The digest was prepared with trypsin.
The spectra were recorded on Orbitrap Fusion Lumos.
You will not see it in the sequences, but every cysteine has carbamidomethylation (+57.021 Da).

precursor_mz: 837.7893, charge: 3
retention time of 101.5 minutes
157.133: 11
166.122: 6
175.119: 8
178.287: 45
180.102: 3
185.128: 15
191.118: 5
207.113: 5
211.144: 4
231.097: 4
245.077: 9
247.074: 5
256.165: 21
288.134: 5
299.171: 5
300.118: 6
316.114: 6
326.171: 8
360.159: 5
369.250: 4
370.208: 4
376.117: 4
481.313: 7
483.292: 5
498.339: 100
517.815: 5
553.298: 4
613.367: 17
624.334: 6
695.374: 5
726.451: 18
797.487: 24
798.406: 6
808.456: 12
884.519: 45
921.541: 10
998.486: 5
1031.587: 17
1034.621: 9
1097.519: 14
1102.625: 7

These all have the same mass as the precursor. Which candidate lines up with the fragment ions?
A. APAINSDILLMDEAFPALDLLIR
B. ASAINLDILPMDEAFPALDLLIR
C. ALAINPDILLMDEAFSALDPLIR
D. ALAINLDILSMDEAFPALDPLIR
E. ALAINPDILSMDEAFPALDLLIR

Result: C, ALAINPDILLMDEAFSALDPLIR. Matching the b and y ions to the spectrum gives 1 for A, 1 for B, 16 for C, 9 for D and 8 for E.

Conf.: near certain
Ion assignments: a2 157.133, y1 175.119, b2 185.128, internal PL 211.144, internal DE 245.077, internal MD 247.074, b3 256.165, internal AIN 299.171, internal DEA 316.114, internal PDI 326.171, internal LMD 360.159, b4 369.250, internal MDE 376.117, y4-NH3 481.313, b5 483.292, y4 498.339, y5 613.367, b7 695.374, y6 726.451, y7 797.487, b8 808.456, y8 884.519, b9 921.541, y9 1031.587, b10 1034.621, y10 1102.625